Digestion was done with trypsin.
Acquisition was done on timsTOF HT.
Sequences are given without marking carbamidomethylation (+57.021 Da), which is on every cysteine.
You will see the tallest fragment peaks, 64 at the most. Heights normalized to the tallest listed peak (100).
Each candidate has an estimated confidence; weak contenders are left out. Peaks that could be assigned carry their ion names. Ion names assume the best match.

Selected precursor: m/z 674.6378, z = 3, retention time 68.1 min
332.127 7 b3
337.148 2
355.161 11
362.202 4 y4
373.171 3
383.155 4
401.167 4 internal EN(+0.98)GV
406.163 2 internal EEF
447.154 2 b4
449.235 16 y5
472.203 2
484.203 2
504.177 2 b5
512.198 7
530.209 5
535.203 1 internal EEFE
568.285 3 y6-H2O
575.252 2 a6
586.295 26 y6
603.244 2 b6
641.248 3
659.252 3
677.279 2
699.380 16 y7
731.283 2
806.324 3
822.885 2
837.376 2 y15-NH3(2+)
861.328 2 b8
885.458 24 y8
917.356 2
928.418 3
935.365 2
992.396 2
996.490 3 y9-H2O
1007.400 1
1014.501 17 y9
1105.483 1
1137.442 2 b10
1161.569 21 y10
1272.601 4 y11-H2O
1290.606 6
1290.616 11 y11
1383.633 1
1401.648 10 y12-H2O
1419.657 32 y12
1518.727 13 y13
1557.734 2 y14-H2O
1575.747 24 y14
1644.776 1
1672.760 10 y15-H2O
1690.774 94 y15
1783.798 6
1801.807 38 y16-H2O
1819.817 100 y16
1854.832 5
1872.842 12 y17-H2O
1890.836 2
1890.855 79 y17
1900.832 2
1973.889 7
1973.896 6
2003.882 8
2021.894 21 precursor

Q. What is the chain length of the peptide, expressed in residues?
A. 18 residues.

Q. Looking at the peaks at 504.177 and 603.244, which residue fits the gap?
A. Here the gap is 99.067, a match for valine (V) with its residue mass of 99.068.

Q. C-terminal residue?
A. Lysine, i.e. K.

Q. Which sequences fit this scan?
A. MAEN(+0.98)GVEEFEWLHSSAGK
ID confidence: firm, 98%

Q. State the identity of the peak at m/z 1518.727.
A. m/z 1518.727, ion y13, the last 13 residues (VEEFEWLHSSAGK), charge 1+.

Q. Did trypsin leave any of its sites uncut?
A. No site was missed.

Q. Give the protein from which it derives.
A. Minor capsid protein (A0A6M4B9U3, Pseudomonas phage), residues 215 to 232.

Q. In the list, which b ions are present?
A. b3, b4, b5, b6, b8 and b10.